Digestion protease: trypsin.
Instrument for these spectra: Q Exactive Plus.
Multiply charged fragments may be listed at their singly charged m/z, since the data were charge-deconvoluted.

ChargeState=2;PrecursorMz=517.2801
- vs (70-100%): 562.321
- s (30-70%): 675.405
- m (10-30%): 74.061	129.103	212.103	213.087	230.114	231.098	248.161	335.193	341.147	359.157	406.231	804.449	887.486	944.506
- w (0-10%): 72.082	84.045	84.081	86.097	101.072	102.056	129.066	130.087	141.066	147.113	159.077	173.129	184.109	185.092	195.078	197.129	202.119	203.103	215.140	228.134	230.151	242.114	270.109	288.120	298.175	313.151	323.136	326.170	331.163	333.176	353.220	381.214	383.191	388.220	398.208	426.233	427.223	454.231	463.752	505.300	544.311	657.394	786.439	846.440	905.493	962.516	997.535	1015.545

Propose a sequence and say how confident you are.
1. AGTEIGVASTK (prob. 0.99)

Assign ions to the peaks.
72.08 Imm-V | 74.06 Imm-T | 84.05 Imm-E-H2O | 84.08 Imm-K-NH3 | 86.10 Imm-L/I | 101.07 a2 | 102.06 Imm-E | 129.07 b2 | 129.10 y1-H2O | 130.09 y1-NH3 | 141.07 internal-GT-H2O | 147.11 y1 | 159.08 internal-GT | 202.12 a3 | 203.10 internal-TE-CO | 212.10 b3-H2O | 213.09 internal-TE-H2O | 228.13 internal-GVA | 230.11 b3 | 230.15 y2-H2O | 231.10 internal-TE | 248.16 y2 | 270.11 internal-GTE-H2O | 288.12 internal-GTE | 331.16 a4 | 335.19 y3 | 341.15 b4-H2O | 359.16 b4 | 388.22 y4-H2O | 406.23 y4 | 454.23 b5-H2O | 505.30 y5 | 544.31 y6-H2O | 562.32 y6 | 657.39 y7-H2O | 675.41 y7 | 786.44 y8-H2O | 804.45 y8 | 887.49 y9-H2O | 905.49 y9 | 944.51 y10-H2O | 962.52 y10

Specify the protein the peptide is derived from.
Glutamine--fructose-6-phosphate aminotransferase [isomerizing] (glmS, A0A330GIN1), residues 394 to 404; it is shared, with other genes numbering 2.

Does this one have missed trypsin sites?
It has none.

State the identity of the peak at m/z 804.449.
The identity of the m/z 804.449 peak is y8: the last 8 residues (EIGVASTK), charge 1+.